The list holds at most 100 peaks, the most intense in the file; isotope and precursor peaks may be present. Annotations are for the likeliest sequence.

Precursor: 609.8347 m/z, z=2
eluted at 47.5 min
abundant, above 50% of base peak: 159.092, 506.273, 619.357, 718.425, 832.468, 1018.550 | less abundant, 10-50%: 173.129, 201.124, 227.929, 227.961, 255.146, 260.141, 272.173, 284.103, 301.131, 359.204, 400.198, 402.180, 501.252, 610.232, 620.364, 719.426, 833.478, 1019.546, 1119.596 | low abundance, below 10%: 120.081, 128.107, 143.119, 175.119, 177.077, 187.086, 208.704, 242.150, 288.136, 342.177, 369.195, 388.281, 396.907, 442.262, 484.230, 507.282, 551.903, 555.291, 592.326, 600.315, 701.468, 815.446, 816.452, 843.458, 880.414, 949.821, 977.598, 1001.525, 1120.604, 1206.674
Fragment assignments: 175.119 is y1, 272.173 is y2, 359.204 is y3, 506.273 is y4, 619.357 is y5, 718.425 is y6, 832.468 is y7, 1018.550 is y8, 1119.596 is y9, 201.124 is b2, 501.252 is b4, 600.315 is b5, 255.146 is y2-NH3, 342.177 is y3-NH3, 815.446 is y7-NH3, 1001.525 is y8-NH3, 369.195 is b3-H2O, 173.129 is a2, 260.141 is internal TW-CO, 288.136 is internal TW, 301.131 is internal WN, 400.198 is internal WNV, 402.180 is internal TWN, 120.081 is immonium F, 159.092 is immonium W, 620.364 is y5 13C, 719.426 is y6 13C, 816.452 is y7-NH3 13C, 833.478 is y7 13C, 1019.546 is y8 13C, 1120.604 is y9 13C
Candidate sequences:
1) VTWNVLFSPR (confidence 0.99)
Formula: C58H87N15O14
Precursor error: -0.7 ppm
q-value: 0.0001
Protein: BTB/POZ domain-containing protein 17 (Btbd17, A0AAX6PWY0)
Taxon: Heterocephalus glaber
Measured neutral mass: 1217.655 Da

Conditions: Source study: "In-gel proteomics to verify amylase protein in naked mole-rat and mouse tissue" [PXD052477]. Species in the dataset: Mus musculus and Heterocephalus glaber. The sample was digested using trypsin. Recorded with HCD fragmentation (instrument: Orbitrap Exploris 480).